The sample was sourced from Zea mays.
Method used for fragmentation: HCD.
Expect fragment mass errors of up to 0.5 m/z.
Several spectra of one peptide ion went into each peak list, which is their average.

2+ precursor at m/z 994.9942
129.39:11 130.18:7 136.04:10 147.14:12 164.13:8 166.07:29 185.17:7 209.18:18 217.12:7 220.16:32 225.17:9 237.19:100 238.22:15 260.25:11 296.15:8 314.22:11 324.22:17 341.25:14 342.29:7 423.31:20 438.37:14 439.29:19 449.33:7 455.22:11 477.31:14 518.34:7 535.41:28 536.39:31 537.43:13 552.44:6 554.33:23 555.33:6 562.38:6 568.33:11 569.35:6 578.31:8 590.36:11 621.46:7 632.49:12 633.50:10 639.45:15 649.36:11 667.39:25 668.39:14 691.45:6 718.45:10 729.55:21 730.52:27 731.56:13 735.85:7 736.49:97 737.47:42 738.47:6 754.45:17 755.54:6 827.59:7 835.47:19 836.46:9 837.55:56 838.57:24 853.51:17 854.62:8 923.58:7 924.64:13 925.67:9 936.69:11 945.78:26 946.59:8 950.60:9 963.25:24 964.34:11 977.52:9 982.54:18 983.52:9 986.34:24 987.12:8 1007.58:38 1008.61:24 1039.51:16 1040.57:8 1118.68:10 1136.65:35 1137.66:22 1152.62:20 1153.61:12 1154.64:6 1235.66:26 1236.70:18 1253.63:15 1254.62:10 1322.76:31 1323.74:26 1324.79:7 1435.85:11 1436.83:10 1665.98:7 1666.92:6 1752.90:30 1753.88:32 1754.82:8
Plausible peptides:
#1 VHSDDLSVEGITPSEYLK: firm
Share of listed intensity explained: 71%
Cleavages seen: 17 of 17
Residues whose order the peaks leave open: none
Matched peaks: {"Imm-Y": 136.04, "y1": 147.14, "a2": 209.18, "b2": 237.19, "y2": 260.25, "a3": 296.15, "b3": 324.22, "y3": 423.31, "b4": 439.29, "y4-17": 535.41, "b5-18": 536.39, "b5-18 M+1": 537.43, "y4": 552.44, "b5": 554.33, "b5 M+1": 555.33, "y5-18": 621.46, "y5": 639.45, "b6-18": 649.36, "b6": 667.39, "b6 M+1": 668.39, "y6-18 or y13^2": 718.45, "y6": 736.49, "y6 M+1": 737.47, "b7": 754.45, "b7 M+1": 755.54, "b8-18": 835.47, "b8-18 M+1": 836.46, "y7": 837.55, "y7 M+1": 838.57, "b8": 853.51, "b8 M+1": 854.62, "y17-18^2": 936.69, "y17^2": 945.78, "y8": 950.60, "b9": 982.54, "b9 M+1": 983.52, "precursor-18^2": 986.34, "y9": 1007.58, "y9 M+1": 1008.61, "b10": 1039.51, "b10 M+1": 1040.57, "y10-18": 1118.68, "y10": 1136.65, "y10 M+1": 1137.66, "b11": 1152.62, "b11 M+1": 1153.61, "y11 or b12-18": 1235.66, "b12": 1253.63, "b12 M+1": 1254.62, "y12": 1322.76, "y12 M+1": 1323.74, "y13": 1435.85, "y13 M+1": 1436.83, "y15": 1665.98, "y15 M+1": 1666.92, "y16": 1752.90, "y16 M+1": 1753.88}